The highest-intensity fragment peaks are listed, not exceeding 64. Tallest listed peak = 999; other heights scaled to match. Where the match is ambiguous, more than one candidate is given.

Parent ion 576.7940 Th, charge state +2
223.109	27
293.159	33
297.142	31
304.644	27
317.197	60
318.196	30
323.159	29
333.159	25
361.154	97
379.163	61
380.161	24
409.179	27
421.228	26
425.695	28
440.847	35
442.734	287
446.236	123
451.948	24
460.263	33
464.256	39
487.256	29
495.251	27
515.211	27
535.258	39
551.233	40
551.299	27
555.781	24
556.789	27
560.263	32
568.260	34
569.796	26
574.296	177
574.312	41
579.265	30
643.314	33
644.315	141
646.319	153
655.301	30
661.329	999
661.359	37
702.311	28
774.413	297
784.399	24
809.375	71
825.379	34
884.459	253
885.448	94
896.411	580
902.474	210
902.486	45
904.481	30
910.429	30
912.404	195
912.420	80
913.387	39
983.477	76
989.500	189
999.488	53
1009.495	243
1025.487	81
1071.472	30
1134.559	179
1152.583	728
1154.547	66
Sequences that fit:
* YSQLSQEAAR (probable, 90%)
Mods: none | Mass error: +14.2 ppm | Intensity explained: 44% | Bond coverage: 7 of 9 | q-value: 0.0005 | Protein: Pantothenate kinase (coaA, Q57AH1) | Organism: Brucella abortus
Peaks accounted for:
223.109,a2
317.197,y3
361.154,b3-H2O
379.163,b3
442.734,y8-H2O 2+
446.236,y4
495.251,y9 2+
574.296,y5
643.314,y6-H2O
661.329,y6
774.413,y7
884.459,y8-H2O
885.448,y8-NH3
902.474,y8
989.500,y9

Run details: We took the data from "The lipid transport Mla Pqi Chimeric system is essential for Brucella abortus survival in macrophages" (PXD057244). Species of origin: Brucella abortus. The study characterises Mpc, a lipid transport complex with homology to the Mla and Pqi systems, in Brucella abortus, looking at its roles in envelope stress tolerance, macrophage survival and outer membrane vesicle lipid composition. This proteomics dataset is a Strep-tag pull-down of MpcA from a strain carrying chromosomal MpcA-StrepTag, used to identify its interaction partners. Conditions of this sample: material: cell lysate; extract: Strep-tag affinity pull-down of MpcA (MagStrep XT beads). Proteolytic enzyme: trypsin. Instrument for these spectra: timsTOF Pro.